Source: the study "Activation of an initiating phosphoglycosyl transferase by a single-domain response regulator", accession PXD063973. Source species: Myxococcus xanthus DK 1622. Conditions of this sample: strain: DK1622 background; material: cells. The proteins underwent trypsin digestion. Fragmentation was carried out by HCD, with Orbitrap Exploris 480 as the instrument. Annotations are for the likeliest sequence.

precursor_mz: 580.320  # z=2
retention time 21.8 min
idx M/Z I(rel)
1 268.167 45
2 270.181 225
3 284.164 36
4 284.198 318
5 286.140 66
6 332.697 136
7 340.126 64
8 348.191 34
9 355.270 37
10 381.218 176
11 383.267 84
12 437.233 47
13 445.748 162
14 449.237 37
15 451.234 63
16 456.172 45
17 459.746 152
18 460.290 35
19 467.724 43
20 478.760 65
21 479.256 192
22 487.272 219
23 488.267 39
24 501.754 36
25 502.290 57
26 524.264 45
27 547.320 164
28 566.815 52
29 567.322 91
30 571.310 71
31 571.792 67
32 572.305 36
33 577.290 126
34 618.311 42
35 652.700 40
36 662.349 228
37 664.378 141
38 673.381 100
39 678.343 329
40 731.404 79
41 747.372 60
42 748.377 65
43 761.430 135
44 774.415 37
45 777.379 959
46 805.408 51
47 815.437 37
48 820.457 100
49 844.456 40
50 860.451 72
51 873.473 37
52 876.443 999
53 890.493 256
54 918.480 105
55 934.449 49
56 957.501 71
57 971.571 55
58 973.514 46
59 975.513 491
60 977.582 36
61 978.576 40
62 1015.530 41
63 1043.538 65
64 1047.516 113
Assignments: 460.290 = y4, 547.320 = y5 +S, 662.349 = y6 +D, 777.379 = y7 +D, 876.443 = y8 +V, 975.513 = y9 +V, 488.267 = y9²⁺, 284.198 = b3 +ALV, 383.267 = b4 +V, 957.501 = y9-H2O, 479.256 = y9-H2O²⁺, 355.270 = a4, 571.310 = precursor-H2O²⁺
Peptide: ALVVDDSLTAR, 99%
Modifications: none | Elemental formula: C49H86N14O18 | Share of listed intensity explained: 46% | Cleavages seen: 6 of 10 | From protein: histidine kinase (MXAN_6029, Q1CZK9) | Location: 591-601 | Species: Myxococcus xanthus